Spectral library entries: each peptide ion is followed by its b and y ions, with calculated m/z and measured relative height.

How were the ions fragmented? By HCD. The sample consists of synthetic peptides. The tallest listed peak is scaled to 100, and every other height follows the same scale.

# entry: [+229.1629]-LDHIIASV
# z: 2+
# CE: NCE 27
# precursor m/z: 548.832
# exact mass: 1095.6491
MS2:
118.086=2 y1;205.118=17 y2;276.155=9 y3;343.254=1 b1
354.716=100 b4++;389.239=6 y4;411.258=80 b5++;446.776=96 b6++
458.281=5 b2;490.292=30 b7++;595.340=56 b3;708.424=36 b4
821.508=14 b5;892.545=5 b6

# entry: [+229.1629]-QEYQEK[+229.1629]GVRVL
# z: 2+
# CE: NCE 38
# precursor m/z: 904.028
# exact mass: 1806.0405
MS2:
231.170=12 y2;358.229=91 b1;387.271=24 y3;450.813=18 y6++
487.271=89 b2;543.361=28 y5;579.364=10 y8++;632.851=10 b6++
650.335=41 b3;660.896=33 y9++;661.361=23 b7++;710.895=24 b8++
725.417=14 y10++;778.393=43 b4;788.946=100 b9++;838.480=20 b10++
900.619=65 y6;907.436=42 b5;1029.662=18 y7;1157.720=22 y8
1264.694=11 b6;1320.784=43 y9;1449.826=45 y10

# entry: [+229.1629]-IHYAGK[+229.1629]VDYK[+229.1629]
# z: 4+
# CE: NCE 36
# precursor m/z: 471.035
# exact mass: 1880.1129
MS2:
240.660=24 b2++;322.192=12 b3++;343.254=42 b1;357.710=5 b4++
376.276=27 y1;376.903=14 b6+++;409.925=1 b7+++;448.268=5 b8+++
480.313=100 b2;513.629=2 y9+++;539.339=31 y2;555.850=7 y5++
564.850=5 b6++;584.361=58 y6++;619.879=57 y7++;643.377=4 b3
654.366=19 y3;671.898=3 b8++;701.411=14 y8++;753.434=6 y4

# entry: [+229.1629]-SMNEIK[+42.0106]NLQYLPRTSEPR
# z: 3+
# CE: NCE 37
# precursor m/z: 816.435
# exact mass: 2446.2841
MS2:
175.119=20 y1;272.172=100 y2;317.202=8 b1;421.728=3 y7++
448.243=4 b2;487.763=6 b6++;544.784=3 b7++;589.294=3 y5
601.326=8 b8++;691.328=18 b4;804.412=16 b5;822.447=8 y13++
878.989=6 y14++;974.518=6 b6;1000.532=4 y16++;1024.046=3 b15++
1066.052=5 y17++;1088.561=32 b7

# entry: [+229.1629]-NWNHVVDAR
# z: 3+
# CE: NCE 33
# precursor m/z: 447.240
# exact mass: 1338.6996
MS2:
175.119=8 y1;246.156=100 y2;344.213=10 b1;348.693=5 y6++
361.183=6 y3;391.201=30 b4++;440.735=4 b5++;460.251=23 y4
530.292=6 b2;547.783=3 b7++;559.320=14 y5;644.335=26 b3
696.379=2 y6;781.394=3 b4

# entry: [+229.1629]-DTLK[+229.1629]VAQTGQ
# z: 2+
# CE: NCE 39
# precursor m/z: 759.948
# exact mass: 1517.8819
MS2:
147.076=32 y1;204.098=19 y2;305.146=9 y3;345.197=100 b1
433.204=2 y4;446.245=67 b2;508.331=62 b5++;543.850=54 b6++
559.329=48 b3;607.879=39 b7++;658.403=8 b8++;686.914=7 b9++
916.587=15 b4;960.568=5 y7;1015.655=6 b5;1086.692=3 b6
1174.699=2 y9;1214.751=2 b7

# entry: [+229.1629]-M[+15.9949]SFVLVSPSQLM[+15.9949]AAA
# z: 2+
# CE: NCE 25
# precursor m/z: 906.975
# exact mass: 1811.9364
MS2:
232.129=1 y3;377.206=1 b1;379.165=7 y4;492.249=4 y5
611.306=4 b3;620.307=1 y6;710.374=18 b4;804.392=16 y8
823.459=22 b5;891.424=21 y9;922.527=100 b6;990.492=1 y10
1009.559=58 b7;1103.577=2 y11;1193.644=4 b9;1321.702=9 b10
1434.786=8 b11

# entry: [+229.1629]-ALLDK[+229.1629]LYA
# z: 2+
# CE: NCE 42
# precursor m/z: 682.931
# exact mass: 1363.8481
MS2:
253.118=3 y2;301.207=100 b1;414.291=55 b2;500.334=31 b5++
527.375=21 b3;556.876=15 b6++;638.407=5 b7++;642.402=61 b4
723.460=24 y4;838.487=8 y5;951.571=7 y6;1064.655=6 y7

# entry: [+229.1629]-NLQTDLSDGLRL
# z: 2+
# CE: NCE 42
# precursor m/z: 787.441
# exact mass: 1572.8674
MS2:
132.102=1 y1;288.203=6 y2;344.213=64 b1;401.287=2 y3
457.297=27 b2;458.309=100 y4;573.336=3 y5;585.356=25 b3
660.367=21 y6;686.403=6 b4;721.894=3 b11++;801.430=41 b5
888.479=3 y8;914.514=6 b6;989.526=4 y9;1001.547=3 b7
1116.573=10 b8;1117.585=11 y10;1173.595=5 b9;1230.669=4 y11
1286.679=2 b10

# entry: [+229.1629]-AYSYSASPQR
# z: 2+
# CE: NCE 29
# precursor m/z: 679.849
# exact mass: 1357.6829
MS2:
175.119=48 y1;301.207=46 b1;400.230=17 y3;464.271=22 b2
487.262=6 y4;551.303=18 b3;558.299=7 y5;645.331=7 y6
714.366=8 b4;801.398=23 b5;808.395=18 y7;872.435=22 b6
895.427=34 y8;959.467=100 b7;1058.490=55 y9;1184.578=32 b9

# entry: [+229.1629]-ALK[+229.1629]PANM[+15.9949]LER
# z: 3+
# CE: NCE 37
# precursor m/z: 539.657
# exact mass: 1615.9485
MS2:
175.119=100 y1;301.207=26 b1;304.162=4 y2;386.278=83 b3++
414.291=16 b2;417.246=9 y3;434.805=3 b4++;470.323=27 b5++
527.345=91 b6++;600.862=24 b7++;602.339=3 y8++;657.404=7 b8++
658.882=4 y9++;721.926=14 b9++;771.549=6 b3;846.414=9 y7